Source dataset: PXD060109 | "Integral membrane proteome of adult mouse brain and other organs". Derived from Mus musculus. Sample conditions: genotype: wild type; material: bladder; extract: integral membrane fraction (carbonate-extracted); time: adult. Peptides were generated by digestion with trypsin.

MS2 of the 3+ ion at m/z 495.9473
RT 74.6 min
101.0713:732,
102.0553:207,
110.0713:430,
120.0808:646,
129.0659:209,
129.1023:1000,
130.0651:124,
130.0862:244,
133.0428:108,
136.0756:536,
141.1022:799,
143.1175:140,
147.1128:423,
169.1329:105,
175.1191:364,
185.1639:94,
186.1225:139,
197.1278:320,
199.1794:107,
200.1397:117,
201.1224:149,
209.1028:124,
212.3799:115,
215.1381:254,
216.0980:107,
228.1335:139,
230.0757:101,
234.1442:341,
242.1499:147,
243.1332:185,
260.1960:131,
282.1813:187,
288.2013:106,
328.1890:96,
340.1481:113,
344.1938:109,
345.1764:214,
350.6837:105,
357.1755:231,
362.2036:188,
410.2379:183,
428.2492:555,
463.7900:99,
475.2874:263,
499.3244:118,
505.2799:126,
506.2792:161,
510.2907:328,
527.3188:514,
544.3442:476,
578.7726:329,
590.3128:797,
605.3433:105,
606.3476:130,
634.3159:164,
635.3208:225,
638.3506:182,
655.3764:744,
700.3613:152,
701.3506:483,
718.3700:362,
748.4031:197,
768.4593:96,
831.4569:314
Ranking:
#1 (cam)-KLEVQLQDLQSK (0.80)
#2 K(cam)LEVQLQDLQSK (0.10)
Protein match: Myosin-11 (Myh11, O08638)
Protein's organism: Mus musculus
Identified fragments (first sequence): 101.07 imm. Q; 102.06 imm. E; 129.10 y1-18; 130.09 y1-17; 141.10 b2-18^2; 147.11 y1; 186.12 b1; 200.14 VQ-28 internal; 215.14 LE-28 internal; 216.10 QS internal; 228.13 VQ internal; 234.14 y2; 242.15 QL internal; 243.13 LE internal; 282.18 b2-17; 328.19 b5^2; 344.19 y3-18; 345.18 y3-17; 350.68 y6-18^2; 357.18 EVQ internal; 362.20 y3; 410.24 b3-18; 428.25 b3; 475.29 y4; 499.32 a4; 506.28 b8^2; 510.29 b4-17; 527.32 b4; 590.31 y5; 638.35 b5-17; 655.38 b5; 700.36 y6-18; 701.35 y6-17; 718.37 y6; 768.46 b6; 831.46 y7